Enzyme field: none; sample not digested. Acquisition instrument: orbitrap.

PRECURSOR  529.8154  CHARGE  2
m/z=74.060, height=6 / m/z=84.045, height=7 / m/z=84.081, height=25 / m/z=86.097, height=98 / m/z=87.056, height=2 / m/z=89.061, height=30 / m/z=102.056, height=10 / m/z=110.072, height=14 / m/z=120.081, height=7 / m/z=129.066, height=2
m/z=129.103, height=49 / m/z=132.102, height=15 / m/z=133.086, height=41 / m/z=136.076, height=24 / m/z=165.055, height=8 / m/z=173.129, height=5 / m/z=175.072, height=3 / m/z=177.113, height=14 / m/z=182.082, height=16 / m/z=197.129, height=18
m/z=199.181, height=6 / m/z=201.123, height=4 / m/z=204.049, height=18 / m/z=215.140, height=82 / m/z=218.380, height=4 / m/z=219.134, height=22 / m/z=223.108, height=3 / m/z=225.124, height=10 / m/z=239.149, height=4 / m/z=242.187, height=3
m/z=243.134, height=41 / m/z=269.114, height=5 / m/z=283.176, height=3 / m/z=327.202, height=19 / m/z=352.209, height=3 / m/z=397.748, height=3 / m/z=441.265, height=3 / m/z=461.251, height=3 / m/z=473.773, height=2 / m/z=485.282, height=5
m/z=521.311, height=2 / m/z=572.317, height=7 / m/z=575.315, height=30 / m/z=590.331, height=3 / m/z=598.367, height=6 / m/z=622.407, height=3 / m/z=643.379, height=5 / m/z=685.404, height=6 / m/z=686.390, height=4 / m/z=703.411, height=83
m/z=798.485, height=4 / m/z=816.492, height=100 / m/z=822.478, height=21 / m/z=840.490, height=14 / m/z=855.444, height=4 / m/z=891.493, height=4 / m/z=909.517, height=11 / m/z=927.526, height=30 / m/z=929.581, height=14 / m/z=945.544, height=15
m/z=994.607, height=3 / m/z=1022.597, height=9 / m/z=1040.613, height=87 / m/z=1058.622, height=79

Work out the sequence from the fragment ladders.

Precursor m/z 529.8154, charge 2+, neutral mass 1057.616 Da.

y-ion ladder, read starting at the C-terminus, from H2O plus a proton (19.018):
y1 132.102: +113.084 = L/I
y2 219.134: +87.032 = S
y 575.315: +356.181 = a gap, left open
y 703.411: +128.096 = K
y 816.492: +113.081 = L/I
y 929.581: +113.089 = L/I
MH+ minus the last y ion: 129.04 = E

Reading the b ions from the N-terminus, with a proton (1.007) as the start:
b2 243.134: +242.127 = perhaps E + L/I, or K + N (order unknown)
b 840.490: +597.356 = a gap, left open
b 927.526: +87.036 = S
From the last b ion up to MH+ less water: 113.09 = L/I

The steps fix ELLK[356.181]SL, where a mass stands for residues that they leave open. Any L could be I.

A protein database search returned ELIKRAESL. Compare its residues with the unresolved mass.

RAE weighs 356.181, for the gap of 356.181.
Total: 1057.613 Da calculated, 1057.616 Da from the precursor.

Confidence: 0.99
Annotated peaks: 132.102 -> y1, 219.134 -> y2, 575.315 -> y5, 703.411 -> y6, 352.209 -> y6^2, 816.492 -> y7, 929.581 -> y8, 243.134 -> b2, 840.490 -> b7, 927.526 -> b8, 201.123 -> y2-H2O, 685.404 -> y6-H2O, 686.390 -> y6-NH3, 798.485 -> y7-H2O, 225.124 -> b2-H2O, 622.407 -> b5-H2O, 822.478 -> b7-H2O, 909.517 -> b8-H2O, 102.056 -> a1, 215.140 -> a2, 1058.622 -> p, 242.187 -> internal-IK, 485.282 -> internal-KRAE, 84.045 -> imm. E-H2O, 84.081 -> imm. K-NH3, 86.097 -> imm. L/I